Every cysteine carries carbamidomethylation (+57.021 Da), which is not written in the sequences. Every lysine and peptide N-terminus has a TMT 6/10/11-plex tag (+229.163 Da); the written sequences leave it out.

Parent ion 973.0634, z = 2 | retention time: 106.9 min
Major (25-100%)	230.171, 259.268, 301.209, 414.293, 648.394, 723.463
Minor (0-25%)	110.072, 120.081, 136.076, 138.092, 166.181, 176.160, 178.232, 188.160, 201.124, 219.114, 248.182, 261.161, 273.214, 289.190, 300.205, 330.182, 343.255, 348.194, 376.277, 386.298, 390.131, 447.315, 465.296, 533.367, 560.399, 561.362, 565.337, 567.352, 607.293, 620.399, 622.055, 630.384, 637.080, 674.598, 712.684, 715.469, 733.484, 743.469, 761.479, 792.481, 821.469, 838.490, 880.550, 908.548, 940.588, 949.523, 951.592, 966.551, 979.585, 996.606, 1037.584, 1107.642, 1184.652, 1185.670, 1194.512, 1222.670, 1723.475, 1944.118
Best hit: ALFSIFAQDYLAK (confidence 0.99)
PTMs: only the fixed ones
Formula: C88[13C]8H147N17[15N]2O23
Calculated monoisotopic mass: 1944.1126 Da
Error: -0.2 ppm
Intensity explained: 70%
Cleavages seen: 12 of 12
From protein: Spore coat protein I (cotI, O34656)
Protein's organism: Bacillus subtilis
Measured neutral mass: 1944.112 Da
Residues whose order the peaks leave open: none
Peak labels: 120.081 is immonium F; 136.076 is immonium Y; 201.124 is internal SI; 219.114 is internal FA; 230.171 is whole tag; 261.161 is internal LF; 273.214 is a1; 301.209 is b1; 330.182 is internal LFS-18; 348.194 is internal LFS; 376.277 is y1; 386.298 is a2; 414.293 is b2; 447.315 is y2; 533.367 is a3; 560.399 is y3; 561.362 is b3; 620.399 is a4; 630.384 is b4-18; 648.394 is b4; 723.463 is y4; 733.484 is a5; 743.469 is b5-18; 761.479 is b5; 821.469 is y5-17; 838.490 is y5; 880.550 is a6; 908.548 is b6; 949.523 is y6-17; 951.592 is a7; 966.551 is y6; 979.585 is b7; 1037.584 is y7; 1107.642 is b8; 1184.652 is y8; 1222.670 is b9

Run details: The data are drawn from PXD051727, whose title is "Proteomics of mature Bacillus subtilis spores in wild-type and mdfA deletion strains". Organism(s): Bacillus subtilis PY79. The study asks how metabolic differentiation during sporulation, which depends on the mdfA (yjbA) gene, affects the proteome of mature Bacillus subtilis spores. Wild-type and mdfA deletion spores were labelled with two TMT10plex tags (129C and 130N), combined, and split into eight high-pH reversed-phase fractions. Recorded for this sample: strain: PY79; material: mature spores; extract: high pH reversed-phase peptide fraction; fraction: 8. The protease here was trypsin. Recorded on Orbitrap Fusion.